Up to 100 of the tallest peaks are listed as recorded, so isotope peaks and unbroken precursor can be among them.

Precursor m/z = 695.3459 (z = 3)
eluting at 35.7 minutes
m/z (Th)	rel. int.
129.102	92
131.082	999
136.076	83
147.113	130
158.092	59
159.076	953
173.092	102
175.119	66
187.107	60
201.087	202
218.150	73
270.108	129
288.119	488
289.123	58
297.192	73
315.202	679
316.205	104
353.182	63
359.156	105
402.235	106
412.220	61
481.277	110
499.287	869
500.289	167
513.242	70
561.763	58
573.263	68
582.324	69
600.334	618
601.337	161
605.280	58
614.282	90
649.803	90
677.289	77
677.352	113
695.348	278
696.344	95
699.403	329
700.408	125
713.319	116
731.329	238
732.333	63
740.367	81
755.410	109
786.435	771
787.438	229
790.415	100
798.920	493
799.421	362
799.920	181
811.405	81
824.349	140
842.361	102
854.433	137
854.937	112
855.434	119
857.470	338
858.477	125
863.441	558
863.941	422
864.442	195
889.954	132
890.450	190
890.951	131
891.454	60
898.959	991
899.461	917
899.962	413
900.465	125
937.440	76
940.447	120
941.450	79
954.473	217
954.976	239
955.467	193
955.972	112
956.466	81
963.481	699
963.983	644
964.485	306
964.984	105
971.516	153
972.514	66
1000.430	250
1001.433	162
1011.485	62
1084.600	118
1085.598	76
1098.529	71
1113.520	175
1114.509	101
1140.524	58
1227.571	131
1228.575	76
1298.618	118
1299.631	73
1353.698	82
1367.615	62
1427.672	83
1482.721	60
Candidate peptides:
- SAEAESRPGDLNASVTPSPAK (99%)
Mods: none | Elemental formula: C86H142N26O34 | Calculated mass: 2083.0182 Da | Precursor error: -1.1 ppm | Matched intensity: 85% | Bond coverage: 17 of 20 | Protein: BLOC-1-related complex subunit 5 (Borcs5, Q9D920) | Taxon: Mus musculus | Order not fixed by the main ion series: S1-A2, P8-D10
Peak labels: 129.102 y1-H2O, 131.082 a2, 147.113 y1, 159.076 b2, 173.092 int. AE-CO, 187.107 int. SV, 201.087 int. AE, 218.150 y2, 270.108 b3-H2O, 288.119 b3, 289.123 b3 iso1, 297.192 y3-H2O, 315.202 y3, 316.205 y3 iso1, 353.182 int. PSPA, 359.156 b4, 402.235 y4, 481.277 y5-H2O, 499.287 y5, 500.289 y5 iso1, 582.324 y6-H2O, 600.334 y6, 601.337 y6 iso1, 605.280 b12-H2O++, 614.282 b12++, 649.803 b13++, 677.352 y14++, 695.348 p+++, 699.403 y7, 700.408 y7 iso1, 713.319 b7-H2O, 731.329 b7, 732.333 b7 iso1, 755.410 y15++, 786.435 y8, 787.438 y8 iso1, 798.920 y16++, 799.421 y16++ iso1, 799.920 y16++ iso2, 854.433 y17-H2O++, 854.937 y17-H2O++ iso1, 855.434 y17-H2O++ iso2, 857.470 y9, 858.477 y9 iso1, 863.441 y17++, 863.941 y17++ iso1, 864.442 y17++ iso2, 889.954 y18-H2O++, 890.450 y18-NH3++, 890.951 y18-NH3++ iso1, 891.454 y18-NH3++ iso2, 898.959 y18++, 899.461 y18++ iso1, 899.962 y18++ iso2, 900.465 y18++ iso3, 963.481 y19++, 963.983 y19++ iso1, 964.485 y19++ iso2, 964.984 y19++ iso3, 971.516 y10, 972.514 y10 iso1, 1000.430 b10, 1001.433 b10 iso1, 1084.600 y11, 1085.598 y11 iso1, 1113.520 b11, 1353.698 y14, 1367.615 b14-H2O

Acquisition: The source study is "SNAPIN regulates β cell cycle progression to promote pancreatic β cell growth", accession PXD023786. The sample was obtained from Mus musculus. The study asks how SNAPIN promotes pancreatic beta cell growth. Flag-tagged SNAPIN or an empty vector was expressed in mouse Min6 beta cells and immunoprecipitated with Flag beads in triplicate, and the bound proteins were identified by LC-MS/MS to find SNAPIN-interacting proteins. Conditions of this sample: strain: Min6; material: pancreatic beta cell line cells; treatment: anti-Flag pull-down; extract: Flag immunoprecipitation eluate. The proteins underwent trypsin digestion. Instrument: Orbitrap Fusion Lumos; fragmentation: HCD.